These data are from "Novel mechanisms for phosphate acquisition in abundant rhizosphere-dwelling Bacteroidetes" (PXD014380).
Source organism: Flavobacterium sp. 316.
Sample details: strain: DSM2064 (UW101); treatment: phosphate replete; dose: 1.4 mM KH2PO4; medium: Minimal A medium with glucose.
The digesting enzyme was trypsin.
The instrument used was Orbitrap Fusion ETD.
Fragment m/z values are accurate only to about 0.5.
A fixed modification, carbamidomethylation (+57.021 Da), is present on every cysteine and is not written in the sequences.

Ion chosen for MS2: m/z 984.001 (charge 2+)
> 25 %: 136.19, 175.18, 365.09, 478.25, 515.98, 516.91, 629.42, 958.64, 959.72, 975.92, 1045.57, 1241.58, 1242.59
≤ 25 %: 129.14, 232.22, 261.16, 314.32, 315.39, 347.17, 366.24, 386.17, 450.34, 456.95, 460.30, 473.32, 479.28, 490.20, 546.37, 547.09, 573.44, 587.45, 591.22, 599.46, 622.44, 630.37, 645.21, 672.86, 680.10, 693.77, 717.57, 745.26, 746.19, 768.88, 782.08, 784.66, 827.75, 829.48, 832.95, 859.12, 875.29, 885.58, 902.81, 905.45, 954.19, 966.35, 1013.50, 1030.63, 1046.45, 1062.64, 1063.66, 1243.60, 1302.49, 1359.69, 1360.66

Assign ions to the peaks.
y1 +R (175.18), y4 +GKL (473.32), y5 +R (629.42), y10 (1030.63), y10^2 (515.98), y17^2 (859.12), y18^2 +S (902.81), b3 +YSN (365.09), b4 +L (478.25), b5 +I (591.22), y8-NH3 (885.58), y14-NH3 (1359.69), b3-H2O (347.17), b4-H2O (460.30), b7-H2O (717.57), a4 (450.34), y11^2 or b5-H2O (573.44), prec-NH3^2 (975.92), b3 isotope (366.24), y14-NH3 isotope (1360.66)

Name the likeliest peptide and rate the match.
* YSNLIGSSDGATGDRGKLR | 0.99

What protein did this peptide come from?
Pectate lyase (SAMN02927916_1365, A0ABY0LHB7, Flavobacterium anhuiense), residues 228 to 246.